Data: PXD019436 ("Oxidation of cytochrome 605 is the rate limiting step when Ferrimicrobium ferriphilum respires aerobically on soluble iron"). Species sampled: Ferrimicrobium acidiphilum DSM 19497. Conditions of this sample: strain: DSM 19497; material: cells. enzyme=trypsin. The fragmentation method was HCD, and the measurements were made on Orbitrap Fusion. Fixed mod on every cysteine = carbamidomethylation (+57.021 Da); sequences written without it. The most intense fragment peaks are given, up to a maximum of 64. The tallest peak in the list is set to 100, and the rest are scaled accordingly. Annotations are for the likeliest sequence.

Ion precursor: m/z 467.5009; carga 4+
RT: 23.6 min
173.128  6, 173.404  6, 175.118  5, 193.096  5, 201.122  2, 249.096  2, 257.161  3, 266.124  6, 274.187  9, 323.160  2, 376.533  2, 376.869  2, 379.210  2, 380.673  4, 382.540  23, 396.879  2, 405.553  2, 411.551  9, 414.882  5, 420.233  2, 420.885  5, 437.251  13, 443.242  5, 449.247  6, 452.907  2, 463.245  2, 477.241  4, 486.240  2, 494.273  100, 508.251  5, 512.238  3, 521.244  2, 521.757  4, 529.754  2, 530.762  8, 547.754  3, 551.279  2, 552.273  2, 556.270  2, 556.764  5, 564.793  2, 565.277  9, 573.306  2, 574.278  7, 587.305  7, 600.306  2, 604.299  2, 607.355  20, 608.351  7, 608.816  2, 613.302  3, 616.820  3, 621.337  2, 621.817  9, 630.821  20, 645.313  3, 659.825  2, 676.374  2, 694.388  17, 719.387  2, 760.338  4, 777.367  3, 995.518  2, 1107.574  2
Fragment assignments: y1 +R at 175.118, y2 +V at 274.187, y3 +Y at 437.251, y4 +G at 494.273, y5 +L at 607.355, y6 +S at 694.388, b2 +HQ at 266.124, b3 +L at 379.210, b4 +E at 508.251, b5 +H at 645.313, b5(2+) at 323.160, b6 +D at 760.338, b6(2+) at 380.673, b9(2+) +KTA at 530.762, b10(2+) +L at 587.305, b11(2+) +S at 630.821, b11(3+) at 420.885, y2-NH3 at 257.161, y4-NH3 at 477.241, y6-H2O at 676.374, b2-NH3 at 249.096, b8-H2O(2+) at 486.240, b9-H2O(2+) at 521.757, b11-H2O(2+) at 621.817, precursor-NH3(4+) at 463.245, internal LS-CO at 173.128, internal LS at 201.122
Sequence: HQLEHDKTALSLGYVR
Probability: 0.99
PTMs: none
Mass error: -0.2 ppm
Matched intensity: 65%
Backbone bonds with an ion: 12 of 15
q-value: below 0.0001